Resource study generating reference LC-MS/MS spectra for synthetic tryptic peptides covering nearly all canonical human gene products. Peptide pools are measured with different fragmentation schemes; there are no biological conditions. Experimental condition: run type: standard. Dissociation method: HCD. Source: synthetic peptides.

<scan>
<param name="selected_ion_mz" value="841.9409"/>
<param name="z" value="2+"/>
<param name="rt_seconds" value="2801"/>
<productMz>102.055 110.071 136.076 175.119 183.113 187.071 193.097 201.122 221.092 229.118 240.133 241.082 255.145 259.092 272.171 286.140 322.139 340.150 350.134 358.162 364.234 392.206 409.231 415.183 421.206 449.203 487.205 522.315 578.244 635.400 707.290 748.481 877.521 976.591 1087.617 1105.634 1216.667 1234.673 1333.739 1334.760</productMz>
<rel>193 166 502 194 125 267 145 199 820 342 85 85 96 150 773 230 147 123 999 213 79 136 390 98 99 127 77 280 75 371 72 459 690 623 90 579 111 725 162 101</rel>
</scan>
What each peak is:
350.134 b3
221.092 b2
272.171 y2
1234.673 y10
877.521 y7
976.591 y8
1105.634 y9
136.076 imm(Y)
748.481 y6
409.231 y3
635.400 y5
229.118 internal EV
522.315 y4
187.071 internal GE
286.140 internal GEV
358.162 internal EVE
201.122 internal EV-28
175.119 y1
102.055 imm(E)
110.071 imm(H)
1333.739 y11
259.092 internal EE
322.139 a3
193.097 a2
392.206 y3-17
449.203 b4
340.150 internal EVE-18
1216.667 y10-18
421.206 a4
415.183 internal GEVE
255.145 y2-17
1087.617 y9-18
241.082 internal EE-18
364.234 internal LLH
487.205 internal EVEE
578.244 b5
707.290 b6
Best match: YGEVEEVEILLHPR
Confidence: secure, 99%
Modifications: none | Chemical formula: C76H119N19O24 | Calculated monoisotopic mass: 1681.8675 Da | Precursor error: -0.2 ppm | Share of listed intensity explained: 97% | Stretches of unproven order: Y1-G2